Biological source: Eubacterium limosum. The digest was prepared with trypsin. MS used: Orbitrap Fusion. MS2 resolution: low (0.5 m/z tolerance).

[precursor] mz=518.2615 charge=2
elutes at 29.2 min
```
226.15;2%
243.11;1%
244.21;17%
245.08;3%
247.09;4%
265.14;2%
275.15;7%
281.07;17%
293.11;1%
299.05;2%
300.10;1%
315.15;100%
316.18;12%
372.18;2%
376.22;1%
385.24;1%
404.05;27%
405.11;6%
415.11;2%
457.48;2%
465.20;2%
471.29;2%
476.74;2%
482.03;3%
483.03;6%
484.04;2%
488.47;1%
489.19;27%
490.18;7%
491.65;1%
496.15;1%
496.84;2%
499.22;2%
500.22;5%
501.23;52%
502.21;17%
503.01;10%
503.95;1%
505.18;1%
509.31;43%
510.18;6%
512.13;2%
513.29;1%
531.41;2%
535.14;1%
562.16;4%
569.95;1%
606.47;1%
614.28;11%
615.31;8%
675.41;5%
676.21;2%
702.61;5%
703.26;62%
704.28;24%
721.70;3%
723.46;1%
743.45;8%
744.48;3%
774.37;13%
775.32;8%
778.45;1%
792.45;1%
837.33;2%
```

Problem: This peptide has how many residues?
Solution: It contains 8 residues.

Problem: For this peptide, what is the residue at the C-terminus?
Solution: K = lysine.

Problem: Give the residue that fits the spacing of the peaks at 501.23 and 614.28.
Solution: gap=113.05; residue=leucine or isoleucine (L/I); residue mass=113.08

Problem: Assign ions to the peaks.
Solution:
* 226.15 = y2-H2O
* 244.21 = y2
* 265.14 = a2
* 275.15 = b2-H2O
* 315.15 = y3
* 404.05 = b3-H2O
* 501.23 = y4
* 502.21 = y4 isotope
* 509.31 = parent-H2O(2+)
* 614.28 = y5
* 703.26 = b5-H2O
* 704.28 = b5-H2O isotope
* 743.45 = y6
* 744.48 = y6 isotope
* 774.37 = b6-H2O
* 775.32 = b6-H2O isotope

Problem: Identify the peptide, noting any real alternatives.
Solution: EYEIWAPK 99%

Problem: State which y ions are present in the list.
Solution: y2, y3, y4, y5 and y6.

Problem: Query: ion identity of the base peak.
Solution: Identity of m/z 315.15: y3 - the last 3 residues (APK), charge 1+.

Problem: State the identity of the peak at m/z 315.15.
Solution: The peak at m/z 315.15 is assigned to y3, which represents the last 3 residues (APK), charge 1+.